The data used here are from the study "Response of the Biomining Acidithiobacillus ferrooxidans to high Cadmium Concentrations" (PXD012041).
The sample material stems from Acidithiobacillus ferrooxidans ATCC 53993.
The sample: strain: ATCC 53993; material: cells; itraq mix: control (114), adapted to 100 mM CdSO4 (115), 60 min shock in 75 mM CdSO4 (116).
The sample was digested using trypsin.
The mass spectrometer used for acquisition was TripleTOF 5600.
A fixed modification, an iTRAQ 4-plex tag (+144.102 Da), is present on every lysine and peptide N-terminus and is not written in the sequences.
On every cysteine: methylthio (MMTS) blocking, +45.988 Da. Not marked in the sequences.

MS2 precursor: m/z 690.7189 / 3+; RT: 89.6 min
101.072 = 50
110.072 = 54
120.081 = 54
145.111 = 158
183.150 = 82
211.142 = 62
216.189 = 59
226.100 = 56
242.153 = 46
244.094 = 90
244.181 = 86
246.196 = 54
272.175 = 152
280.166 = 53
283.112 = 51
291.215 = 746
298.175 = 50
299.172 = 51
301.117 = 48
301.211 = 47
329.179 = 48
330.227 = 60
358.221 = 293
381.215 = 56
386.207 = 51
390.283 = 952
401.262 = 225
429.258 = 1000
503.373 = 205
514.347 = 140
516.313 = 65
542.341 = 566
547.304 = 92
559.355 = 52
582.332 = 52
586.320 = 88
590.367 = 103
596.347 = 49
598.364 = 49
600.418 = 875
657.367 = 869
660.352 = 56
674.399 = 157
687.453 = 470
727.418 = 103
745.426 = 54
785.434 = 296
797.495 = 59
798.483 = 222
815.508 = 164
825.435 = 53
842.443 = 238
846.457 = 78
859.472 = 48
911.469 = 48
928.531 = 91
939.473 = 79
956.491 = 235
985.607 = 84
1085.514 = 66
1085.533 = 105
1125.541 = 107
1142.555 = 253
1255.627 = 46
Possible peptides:
  VNALDQGNEGLQSPIVK (0.99)
Modified residues: only the fixed ones
Elemental formula: C84[13C]6H152N24[15N]2O29
Monoisotopic mass: 2069.1361 Da
Precursor error: -0.6 ppm
Explained intensity: 80%
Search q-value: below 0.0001
Source protein: Aspartate--tRNA(Asp/Asn) ligase (aspS, B5EJL3)
Stretches of unproven order: none
Fragment matches: 101.072: imm. Q; 183.150: internal-PI-CO; 211.142: internal-PI; 244.094: internal-DQ; 244.181: b1; 280.166: internal-SPI-H2O; 291.215: y1; 298.175: internal-SPI; 299.172: internal-NAL; 329.179: internal-LQS; 330.227: a2; 358.221: b2; 390.283: y2; 401.262: a3; 429.258: b3; 503.373: y3; 514.347: a4; 542.341: b4; 600.418: y4; 657.367: b5; 687.453: y5; 785.434: b6; 797.495: y6-H2O; 798.483: y6-NH3; 815.508: y6; 842.443: b7; 939.473: b8-NH3; 956.491: b8; 985.607: y8; 1085.533: b9; 1125.541: b10-NH3; 1142.555: b10; 1255.627: b11